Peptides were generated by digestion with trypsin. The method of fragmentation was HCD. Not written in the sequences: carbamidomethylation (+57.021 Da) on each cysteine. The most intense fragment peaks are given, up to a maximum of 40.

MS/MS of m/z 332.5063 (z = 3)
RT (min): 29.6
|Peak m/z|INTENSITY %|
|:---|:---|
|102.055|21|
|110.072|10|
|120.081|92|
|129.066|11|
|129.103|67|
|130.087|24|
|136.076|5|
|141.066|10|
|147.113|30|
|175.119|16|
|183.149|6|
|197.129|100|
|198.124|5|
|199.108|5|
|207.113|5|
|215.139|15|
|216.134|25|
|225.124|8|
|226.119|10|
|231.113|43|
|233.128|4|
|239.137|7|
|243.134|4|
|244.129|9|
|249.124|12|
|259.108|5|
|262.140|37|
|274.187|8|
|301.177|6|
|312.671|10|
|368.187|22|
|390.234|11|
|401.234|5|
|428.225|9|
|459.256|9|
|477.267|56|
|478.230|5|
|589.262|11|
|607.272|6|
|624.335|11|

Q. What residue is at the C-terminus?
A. Lysine, symbol K.

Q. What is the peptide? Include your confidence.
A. ELEFSKDK - 99%

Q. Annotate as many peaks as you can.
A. 120.081 imm(F) | 129.103 y(1)-H2O | 477.267 y(4) | 262.140 y(2) | 147.113 y(1) | 216.134 int(SK) | 130.087 y(1)-NH3 | 368.187 y(6)-H2O++ | 102.055 a(1) | 215.139 a(2) | 390.234 y(3) | 624.335 y(5) | 312.671 y(5)++ | 459.256 y(4)-H2O | 244.129 y(2)-H2O | 225.124 b(2)-H2O | 239.137 y(4)++ | 198.124 int(SK-H2O) | 478.230 int(FSKD) | 243.134 b(2)

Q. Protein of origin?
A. ATP-dependent zinc metalloprotease YME1L1 (YME1L1, Q96TA2, Homo sapiens), residues 569 to 576.

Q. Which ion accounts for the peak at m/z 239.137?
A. m/z 239.137 = y(4)++; the last 4 residues (SKDK), charge 2+.

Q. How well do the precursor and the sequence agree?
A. The calculated m/z is 332.5063, so the error is -0.1 ppm.

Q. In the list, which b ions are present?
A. b2.